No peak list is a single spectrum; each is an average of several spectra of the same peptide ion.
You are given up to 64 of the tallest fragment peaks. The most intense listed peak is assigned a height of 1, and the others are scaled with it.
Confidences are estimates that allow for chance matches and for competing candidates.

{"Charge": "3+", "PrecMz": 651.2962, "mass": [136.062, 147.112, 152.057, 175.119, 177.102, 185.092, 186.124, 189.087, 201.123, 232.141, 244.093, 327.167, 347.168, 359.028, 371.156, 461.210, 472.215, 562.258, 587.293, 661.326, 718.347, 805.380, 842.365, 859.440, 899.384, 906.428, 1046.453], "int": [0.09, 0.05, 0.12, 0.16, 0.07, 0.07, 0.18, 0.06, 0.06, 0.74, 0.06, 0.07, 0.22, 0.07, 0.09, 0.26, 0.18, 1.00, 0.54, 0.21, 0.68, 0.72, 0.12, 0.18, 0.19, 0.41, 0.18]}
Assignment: GKN(deam)GNPSGEGFTSGVTNN(deam)GR
Match confidence: 80%
Other possibilities: GKNGN(deam)PSGEGFTSGVTNN(deam)GR - 15%
Same sequence; the site is what is uncertain.
Labelled peaks for the first candidate: {"175.119": "y(1) +R", "232.141": "y(2) +G", "347.168": "y(3) +N(deam)", "461.210": "y(4) +N", "562.258": "y(5) +T", "661.326": "y(6) +V", "718.347": "y(7) +G", "805.380": "y(8) +S", "906.428": "y(9) +T", "186.124": "b(2) +GK", "472.215": "b(5) +N(deam)GN", "842.365": "b(9)", "899.384": "b(10) +G", "1046.453": "b(11) +F", "185.092": "int. PS", "189.087": "int. TS", "201.123": "int. VT", "244.093": "int. GEG", "371.156": "int. PSGE"}

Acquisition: This sample is of Escherichia coli origin. For these spectra the fragmentation method was HCD.